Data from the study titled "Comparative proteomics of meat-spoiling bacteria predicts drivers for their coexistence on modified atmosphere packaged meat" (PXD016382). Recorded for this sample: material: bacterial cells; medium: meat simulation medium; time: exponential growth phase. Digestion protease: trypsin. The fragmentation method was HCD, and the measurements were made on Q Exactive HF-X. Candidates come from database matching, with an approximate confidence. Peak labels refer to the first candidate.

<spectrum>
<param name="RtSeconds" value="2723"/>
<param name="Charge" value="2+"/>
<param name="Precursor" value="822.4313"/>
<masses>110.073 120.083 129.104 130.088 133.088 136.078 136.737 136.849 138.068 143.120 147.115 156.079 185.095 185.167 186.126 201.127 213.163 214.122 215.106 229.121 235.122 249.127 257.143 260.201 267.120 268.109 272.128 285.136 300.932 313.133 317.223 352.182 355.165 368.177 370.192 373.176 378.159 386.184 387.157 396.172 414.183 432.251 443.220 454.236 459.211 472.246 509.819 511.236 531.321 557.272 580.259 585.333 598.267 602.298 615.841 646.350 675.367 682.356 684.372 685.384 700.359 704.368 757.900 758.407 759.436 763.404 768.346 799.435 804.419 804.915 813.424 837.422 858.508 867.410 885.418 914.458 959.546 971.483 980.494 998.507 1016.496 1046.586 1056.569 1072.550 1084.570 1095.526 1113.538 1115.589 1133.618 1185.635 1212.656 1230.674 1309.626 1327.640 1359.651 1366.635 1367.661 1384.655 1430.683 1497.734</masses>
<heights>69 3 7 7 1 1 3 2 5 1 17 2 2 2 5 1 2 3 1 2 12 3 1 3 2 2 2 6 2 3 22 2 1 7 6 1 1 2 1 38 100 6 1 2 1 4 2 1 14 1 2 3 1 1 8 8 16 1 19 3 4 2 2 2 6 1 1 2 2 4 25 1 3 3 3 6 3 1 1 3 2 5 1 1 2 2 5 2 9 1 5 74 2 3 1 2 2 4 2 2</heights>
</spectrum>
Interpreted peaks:
- y1+ +K, 147.115
- y2+ +I, 260.201
- y3+ +G, 317.223
- y4+ +D, 432.251
- y5+ +V, 531.321
- y6+ +D, 646.350
- y7+ +I, 759.436
- y8+ +V, 858.508
- y9+ +T, 959.546
- y10+ +S, 1046.586
- y11+ +S, 1133.618
- y12+ +P, 1230.674
- y12++, 615.841
- y13++ +H, 684.372
- y14++ +F, 757.900
- b3+ +EFH, 414.183
- b4+ +P, 511.236
- b5+ +S, 598.267
- b8+ +STV, 885.418
- b8++, 443.220
- b9+ +I, 998.507
- b10+ +D, 1113.538
- b10++, 557.272
- b12+ +VD, 1327.640
- b13+ +G, 1384.655
- b14+ +I, 1497.734
- y1-H2O+, 129.104
- y1-NH3+, 130.088
- y12-H2O+, 1212.656
- y13-H2O++, 675.367
- b3-H2O+, 396.172
- b5-H2O+, 580.259
- b7-H2O+, 768.346
- b8-H2O+, 867.410
- b9-H2O+, 980.494
- b10-H2O+, 1095.526
- b12-H2O+, 1309.626
- b13-H2O+, 1366.635
- a2+, 249.127
- a3+, 386.184
- parent-H2O++, 813.424
- internal-PS, 185.095
- internal-VI-CO, 185.167
- internal-TV, 201.127
- internal-VI, 213.163
- internal-DV, 215.106
- internal-ID, 229.121
- internal-HP, 235.122
- internal-FH-CO, 257.143
- internal-PSS, 272.128
- internal-FH, 285.136
- internal-PSST, 373.176
- internal-DVDG, 387.157
- internal-PSSTV, 472.246
- internal-PSSTVI, 585.333
- imm H, 110.073
- imm F, 120.083
- y14++ 13C, 758.407
Candidate peptides:
  EFHPSSTVIDVDGIK (99%)
Elemental formula: C73H114N18O25
Calculated mass: 1642.8203 Da
Error: +16.9 ppm
Intensity explained: 85%
Bonds covered: 14 of 14
Precursor neutral mass: 1642.848 Da